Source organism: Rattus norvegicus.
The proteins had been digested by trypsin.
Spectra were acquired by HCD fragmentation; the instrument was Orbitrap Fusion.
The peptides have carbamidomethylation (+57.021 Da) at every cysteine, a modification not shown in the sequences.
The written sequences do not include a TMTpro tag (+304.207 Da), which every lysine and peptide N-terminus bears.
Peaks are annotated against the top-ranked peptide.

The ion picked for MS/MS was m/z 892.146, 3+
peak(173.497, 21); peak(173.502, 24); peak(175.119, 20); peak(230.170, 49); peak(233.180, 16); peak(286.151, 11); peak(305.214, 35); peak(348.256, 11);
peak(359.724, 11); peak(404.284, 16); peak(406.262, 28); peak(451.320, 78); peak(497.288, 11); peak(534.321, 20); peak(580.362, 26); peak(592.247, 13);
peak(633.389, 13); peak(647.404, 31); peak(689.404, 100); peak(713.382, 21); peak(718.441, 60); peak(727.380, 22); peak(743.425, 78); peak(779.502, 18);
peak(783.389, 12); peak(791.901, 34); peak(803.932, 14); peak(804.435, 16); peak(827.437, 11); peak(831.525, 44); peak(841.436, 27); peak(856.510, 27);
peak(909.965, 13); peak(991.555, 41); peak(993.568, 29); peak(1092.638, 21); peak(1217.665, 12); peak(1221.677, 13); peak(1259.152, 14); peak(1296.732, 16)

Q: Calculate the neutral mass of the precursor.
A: Result 2673.416 Da; calc: (m/z − 1.00728) × 3.

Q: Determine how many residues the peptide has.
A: It contains 17 residues.

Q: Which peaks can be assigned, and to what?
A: y1+ +K (451.320) | y2+ +E (580.362) | y3+ +Y (743.425) | y4+ +I (856.510) | y5+ +H (993.568) | y5++ (497.288) | y6+ +V (1092.638) | y7+ +E (1221.677) | b1+ +T (406.262) | b2+ +Q (534.321) | b3+ +I (647.404) | b4+ +A (718.441) | b5+ +I (831.525) | b6+ +C (991.555) | b10++ (727.380) | b11++ +E (791.901) | b12++ +V (841.436) | b13++ +H (909.965) | b11-NH3++ (783.389) | int(PNNHE) (592.247) | cleaved tag (305.214)

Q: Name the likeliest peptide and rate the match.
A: TQIAICPNNHEVHIYEK - 99%

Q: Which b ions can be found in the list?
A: b1, b2, b3, b4, b5, b6, b10, b11, b12 and b13.

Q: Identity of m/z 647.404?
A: At m/z 647.404 the ion is b3+, which denotes the first 3 residues (TQI), charge 1+.

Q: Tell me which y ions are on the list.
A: y1, y2, y3, y4, y5, y6 and y7.

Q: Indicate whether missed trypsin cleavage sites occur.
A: It has none.